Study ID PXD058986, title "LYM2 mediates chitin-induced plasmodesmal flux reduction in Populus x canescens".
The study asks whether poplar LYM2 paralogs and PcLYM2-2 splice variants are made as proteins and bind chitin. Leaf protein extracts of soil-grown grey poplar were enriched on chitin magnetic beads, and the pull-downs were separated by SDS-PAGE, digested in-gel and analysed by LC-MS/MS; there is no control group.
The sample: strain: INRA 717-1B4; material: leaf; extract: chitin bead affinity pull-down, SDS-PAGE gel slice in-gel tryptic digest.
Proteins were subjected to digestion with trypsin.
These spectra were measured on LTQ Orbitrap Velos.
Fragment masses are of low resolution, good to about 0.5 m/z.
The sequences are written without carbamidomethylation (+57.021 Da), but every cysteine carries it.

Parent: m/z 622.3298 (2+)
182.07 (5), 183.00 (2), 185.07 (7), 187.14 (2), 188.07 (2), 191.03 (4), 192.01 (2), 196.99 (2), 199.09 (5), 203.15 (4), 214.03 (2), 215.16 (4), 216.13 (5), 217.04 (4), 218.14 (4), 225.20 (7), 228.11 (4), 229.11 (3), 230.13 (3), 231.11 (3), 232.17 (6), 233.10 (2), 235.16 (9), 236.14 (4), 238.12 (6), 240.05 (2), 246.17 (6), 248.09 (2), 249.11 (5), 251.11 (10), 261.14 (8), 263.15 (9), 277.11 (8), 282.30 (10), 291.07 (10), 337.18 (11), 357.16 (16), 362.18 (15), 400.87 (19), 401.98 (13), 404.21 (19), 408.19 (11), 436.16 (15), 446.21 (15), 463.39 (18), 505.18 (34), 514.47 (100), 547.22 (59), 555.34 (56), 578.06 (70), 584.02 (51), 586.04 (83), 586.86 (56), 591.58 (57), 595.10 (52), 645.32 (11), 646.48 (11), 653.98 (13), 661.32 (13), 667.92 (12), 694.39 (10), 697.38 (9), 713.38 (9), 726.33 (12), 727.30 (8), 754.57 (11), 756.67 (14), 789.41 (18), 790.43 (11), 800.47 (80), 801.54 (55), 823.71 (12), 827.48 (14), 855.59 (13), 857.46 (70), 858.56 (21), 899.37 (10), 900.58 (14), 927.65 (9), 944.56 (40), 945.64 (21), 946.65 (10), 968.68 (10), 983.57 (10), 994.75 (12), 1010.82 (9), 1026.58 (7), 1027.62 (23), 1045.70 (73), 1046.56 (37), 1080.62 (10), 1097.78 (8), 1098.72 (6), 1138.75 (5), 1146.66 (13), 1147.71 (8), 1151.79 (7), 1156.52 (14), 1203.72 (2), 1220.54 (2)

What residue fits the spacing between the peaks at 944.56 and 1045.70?
Observed difference: 101.14. Matching residue: threonine (T). Residue mass: 101.05.

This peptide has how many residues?
A total of 13 residues.

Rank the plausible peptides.
PTTSGPGVSALEK
Confidence: high, 99%

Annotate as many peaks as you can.
800.47 (y8); 1045.70 (y11); 857.46 (y9); 547.22 (y5); 944.56 (y10); 1046.56 (y11 M+1); 945.64 (y10 M+1); 858.56 (y9 M+1); 400.87 (y8++); 827.48 (a10); 1146.66 (y12); 646.48 (y6); 697.38 (b8); 1147.71 (y12 M+1); 182.07 (b2-NH3); 199.09 (b2)

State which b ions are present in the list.
b2 and b8.